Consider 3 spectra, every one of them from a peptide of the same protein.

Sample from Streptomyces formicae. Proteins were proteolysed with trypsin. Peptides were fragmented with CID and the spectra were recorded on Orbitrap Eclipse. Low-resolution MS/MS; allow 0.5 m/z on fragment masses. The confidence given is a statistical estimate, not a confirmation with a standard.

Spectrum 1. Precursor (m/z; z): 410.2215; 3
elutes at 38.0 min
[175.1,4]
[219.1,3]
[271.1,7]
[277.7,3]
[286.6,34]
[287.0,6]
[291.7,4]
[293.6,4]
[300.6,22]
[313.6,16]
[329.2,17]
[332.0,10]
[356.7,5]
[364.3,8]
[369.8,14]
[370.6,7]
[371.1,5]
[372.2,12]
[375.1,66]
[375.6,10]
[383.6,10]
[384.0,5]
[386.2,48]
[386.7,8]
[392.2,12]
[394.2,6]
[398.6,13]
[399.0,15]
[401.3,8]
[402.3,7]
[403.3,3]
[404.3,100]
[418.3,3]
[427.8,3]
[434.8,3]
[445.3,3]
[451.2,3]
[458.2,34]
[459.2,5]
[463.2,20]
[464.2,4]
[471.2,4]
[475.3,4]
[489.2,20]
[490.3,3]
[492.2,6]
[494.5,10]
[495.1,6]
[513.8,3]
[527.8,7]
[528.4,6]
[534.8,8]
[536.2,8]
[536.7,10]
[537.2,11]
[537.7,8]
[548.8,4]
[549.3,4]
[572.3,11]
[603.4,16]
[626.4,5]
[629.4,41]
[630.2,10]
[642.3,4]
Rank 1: (+304.21)-ASHGNPWR - 0.99
Fragment annotation:
175.1	y1
286.6	y4^2
300.6	b3^2
329.2	b4^2
383.6	y6^2
386.2	b5^2
404.3	parent-H2O^3
458.2	y3
459.2	y3+i
463.2	b2
464.2	b2+i
572.3	y4
629.4	y5
630.2	y5+i

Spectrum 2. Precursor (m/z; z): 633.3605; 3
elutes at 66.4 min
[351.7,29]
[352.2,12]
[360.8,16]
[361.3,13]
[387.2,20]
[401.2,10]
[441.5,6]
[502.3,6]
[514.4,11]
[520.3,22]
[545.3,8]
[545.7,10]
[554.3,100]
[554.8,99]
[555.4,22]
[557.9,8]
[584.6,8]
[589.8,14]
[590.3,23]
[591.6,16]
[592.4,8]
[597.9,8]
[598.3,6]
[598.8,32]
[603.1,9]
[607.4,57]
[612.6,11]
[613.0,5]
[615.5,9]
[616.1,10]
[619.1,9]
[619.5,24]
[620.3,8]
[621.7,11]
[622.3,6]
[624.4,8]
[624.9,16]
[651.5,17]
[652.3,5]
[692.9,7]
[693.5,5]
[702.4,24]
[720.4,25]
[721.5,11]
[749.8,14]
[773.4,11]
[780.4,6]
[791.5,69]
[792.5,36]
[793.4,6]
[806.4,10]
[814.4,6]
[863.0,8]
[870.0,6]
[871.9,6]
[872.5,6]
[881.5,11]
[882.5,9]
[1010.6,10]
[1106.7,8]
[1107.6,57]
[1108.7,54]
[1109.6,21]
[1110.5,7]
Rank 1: (+304.21)-GTGVTAPETEHLLLR - 0.99
Fragment annotation:
401.2	y3
441.5	y7^2
502.3	b3-H2O
514.4	y4
520.3	b3
554.3	y9^2
590.3	y10^2
615.5	b10-H2O^2
619.5	b4
620.3	b4+i
624.4	b10^2
651.5	y5
692.9	b11^2
702.4	b5-H2O
720.4	b5
721.5	b5+i
780.4	y6
791.5	b6
792.5	b6+i
806.4	b13^2
881.5	y7
1010.6	y8
1107.6	y9

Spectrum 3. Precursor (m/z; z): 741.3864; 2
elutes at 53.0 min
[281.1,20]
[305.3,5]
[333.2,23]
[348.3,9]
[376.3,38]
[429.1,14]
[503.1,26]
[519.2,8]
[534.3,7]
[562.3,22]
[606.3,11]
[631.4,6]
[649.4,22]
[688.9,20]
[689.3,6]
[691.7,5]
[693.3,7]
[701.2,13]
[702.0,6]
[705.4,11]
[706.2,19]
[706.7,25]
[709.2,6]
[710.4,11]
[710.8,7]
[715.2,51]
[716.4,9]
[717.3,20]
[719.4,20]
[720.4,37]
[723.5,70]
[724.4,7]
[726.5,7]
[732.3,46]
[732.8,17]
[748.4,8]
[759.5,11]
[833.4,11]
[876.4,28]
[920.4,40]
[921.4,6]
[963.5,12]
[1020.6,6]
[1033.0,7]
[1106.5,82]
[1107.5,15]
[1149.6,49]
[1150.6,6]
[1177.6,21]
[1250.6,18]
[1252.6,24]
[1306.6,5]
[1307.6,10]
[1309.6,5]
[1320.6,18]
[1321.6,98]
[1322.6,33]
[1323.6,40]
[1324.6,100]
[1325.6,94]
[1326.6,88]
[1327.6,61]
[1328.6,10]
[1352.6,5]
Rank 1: (+304.21)-AWSVQSGETGR - 0.99
Fragment annotation:
333.2	y3
348.3	a1
376.3	b1
519.2	y5
534.3	a2
562.3	b2
606.3	y6
631.4	b3-H2O
649.4	b3
717.3	y7-NH3
720.4	a4
732.3	parent-H2O^2
748.4	b4
833.4	y8
876.4	b5
920.4	y9
921.4	y9+i
963.5	b6
1020.6	b7
1106.5	y10
1107.5	y10+i
1149.6	b8
1150.6	b8+i
1250.6	b9
1307.6	b10

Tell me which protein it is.
NACHT domain-containing protein (KY5_1573, A0A291Q4E5).

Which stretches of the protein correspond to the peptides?
GTGVTAPETEHLLLR (32-46), ASHGNPWR (615-622), AWSVQSGETGR (955-965).

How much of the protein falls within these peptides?
The coverage comes to 34 of 1107 residues, or 3%.